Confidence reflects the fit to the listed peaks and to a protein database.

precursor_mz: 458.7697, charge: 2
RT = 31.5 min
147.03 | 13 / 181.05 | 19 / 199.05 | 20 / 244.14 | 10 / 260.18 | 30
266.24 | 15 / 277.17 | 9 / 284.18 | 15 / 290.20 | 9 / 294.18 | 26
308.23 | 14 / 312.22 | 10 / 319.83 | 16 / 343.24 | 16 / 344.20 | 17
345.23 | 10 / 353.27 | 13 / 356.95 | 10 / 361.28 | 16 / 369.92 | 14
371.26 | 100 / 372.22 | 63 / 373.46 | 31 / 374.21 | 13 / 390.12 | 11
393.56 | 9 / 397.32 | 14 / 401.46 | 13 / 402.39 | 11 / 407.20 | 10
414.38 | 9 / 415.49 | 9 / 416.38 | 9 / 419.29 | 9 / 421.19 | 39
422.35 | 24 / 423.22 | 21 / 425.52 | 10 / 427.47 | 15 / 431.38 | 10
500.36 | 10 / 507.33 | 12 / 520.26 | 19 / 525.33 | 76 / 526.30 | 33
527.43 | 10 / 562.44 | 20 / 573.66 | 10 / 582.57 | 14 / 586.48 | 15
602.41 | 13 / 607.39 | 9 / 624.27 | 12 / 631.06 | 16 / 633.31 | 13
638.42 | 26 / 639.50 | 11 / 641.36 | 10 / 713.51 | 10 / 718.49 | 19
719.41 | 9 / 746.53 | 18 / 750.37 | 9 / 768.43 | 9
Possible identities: {"VALIQC[Propionamide]AK": "60%"}
Precursor neutral mass: 915.525 Da
Interpreted peaks: {"b5": 525.33, "b5 M+1": 526.30, "y4": 520.26, "y6": 746.53, "b3-H2O": 266.24, "b3": 284.18, "b4": 397.32, "y5": 633.31, "y1": 147.03, "y3-H2O or y6^2+": 374.21, "b5-H2O": 507.33}

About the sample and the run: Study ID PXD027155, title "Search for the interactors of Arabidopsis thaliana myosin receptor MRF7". Sample organism: Arabidopsis thaliana. The proteins were cleaved with trypsin. Fragmentation by CID; spectra measured on LTQ Orbitrap Velos. Fragments were measured at unit resolution, so match them within 0.5 m/z.